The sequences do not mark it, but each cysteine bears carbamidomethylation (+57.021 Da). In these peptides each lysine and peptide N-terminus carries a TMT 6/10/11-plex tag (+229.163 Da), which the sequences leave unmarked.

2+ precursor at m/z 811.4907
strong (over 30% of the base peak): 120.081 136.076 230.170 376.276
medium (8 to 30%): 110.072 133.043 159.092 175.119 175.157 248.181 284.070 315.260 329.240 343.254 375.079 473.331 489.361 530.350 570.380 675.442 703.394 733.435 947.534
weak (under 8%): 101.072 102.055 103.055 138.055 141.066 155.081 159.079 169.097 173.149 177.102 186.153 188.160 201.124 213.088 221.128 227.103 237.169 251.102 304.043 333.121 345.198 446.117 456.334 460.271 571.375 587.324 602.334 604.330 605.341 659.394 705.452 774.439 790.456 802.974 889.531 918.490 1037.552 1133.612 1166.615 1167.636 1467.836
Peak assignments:
230.170  intact tag
376.276  y1
136.076  imm(Y)
343.254  b1
159.092  imm(W)
947.534  b6
675.442  y3
315.260  a1
570.380  b3
489.361  y2
733.435  b4
456.334  b2
790.456  y4
1133.612  b7
705.452  a4
802.974  prec-17(2+)
889.531  y5
Peptide: LLNYVDWIK
Reliability: near certain
Other possibilities: n/a
Formula: C73[13C]8H126N14[15N]2O18
Matched intensity: 49%
Bond coverage: 8 of 8
From protein: complement subcomponent C1r (C1R, A0ABI7YST5)
Observed mass: 1620.967 Da
Residues whose order the peaks leave open: none

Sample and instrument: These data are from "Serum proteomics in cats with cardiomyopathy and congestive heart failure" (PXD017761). Species sampled: Felis catus. Sample conditions: material: serum. Proteins were digested with trypsin. The data come from Q Exactive.